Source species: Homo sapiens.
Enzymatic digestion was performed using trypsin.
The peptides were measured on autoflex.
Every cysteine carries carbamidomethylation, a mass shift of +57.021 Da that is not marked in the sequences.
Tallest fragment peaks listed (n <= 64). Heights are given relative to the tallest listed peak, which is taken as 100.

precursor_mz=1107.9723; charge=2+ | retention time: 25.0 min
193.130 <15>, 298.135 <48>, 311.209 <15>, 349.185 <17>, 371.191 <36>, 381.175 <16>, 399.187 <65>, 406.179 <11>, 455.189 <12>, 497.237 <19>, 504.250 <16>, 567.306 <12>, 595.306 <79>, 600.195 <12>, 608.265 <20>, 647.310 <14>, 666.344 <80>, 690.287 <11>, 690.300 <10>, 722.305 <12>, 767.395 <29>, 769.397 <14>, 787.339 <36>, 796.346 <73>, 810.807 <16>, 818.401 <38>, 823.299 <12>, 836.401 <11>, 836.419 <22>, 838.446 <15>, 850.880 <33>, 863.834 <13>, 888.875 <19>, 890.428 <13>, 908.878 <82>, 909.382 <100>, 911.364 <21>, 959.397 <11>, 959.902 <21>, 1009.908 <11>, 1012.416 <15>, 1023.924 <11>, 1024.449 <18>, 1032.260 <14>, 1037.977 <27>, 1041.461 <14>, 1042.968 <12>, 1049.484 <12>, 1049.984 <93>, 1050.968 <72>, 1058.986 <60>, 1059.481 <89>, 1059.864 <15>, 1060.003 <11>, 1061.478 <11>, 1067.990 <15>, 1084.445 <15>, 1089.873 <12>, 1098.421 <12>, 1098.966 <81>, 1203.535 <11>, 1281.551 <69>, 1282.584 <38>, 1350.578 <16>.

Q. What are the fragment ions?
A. {"349.185": "y(3)", "608.265": "y(6)", "796.346": "y(8)", "911.364": "y(9)", "1012.416": "y(10)", "1281.551": "y(13)", "810.807": "y(16)^2+", "908.878": "y(18)^2+", "959.397": "y(19)^2+", "1023.924": "y(20)^2+", "298.135": "b(3)", "399.187": "b(4)", "595.306": "b(6)", "666.344": "b(7)", "767.395": "b(8)", "1203.535": "b(12)", "1350.578": "y(14)-H3PO4", "381.175": "b(4)-H2O", "836.419": "b(9)-H3PO4", "371.191": "a(4)", "1058.986": "p-H3PO4^2+", "1098.966": "p-H2O^2+", "909.382": "y(18)^2+ iso1", "959.902": "y(19)^2+ iso1", "1059.481": "p-H3PO4^2+ iso1"}

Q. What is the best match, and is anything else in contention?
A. PAETPVATS[+79.9663]PTATDSTSGDSSR (very strong)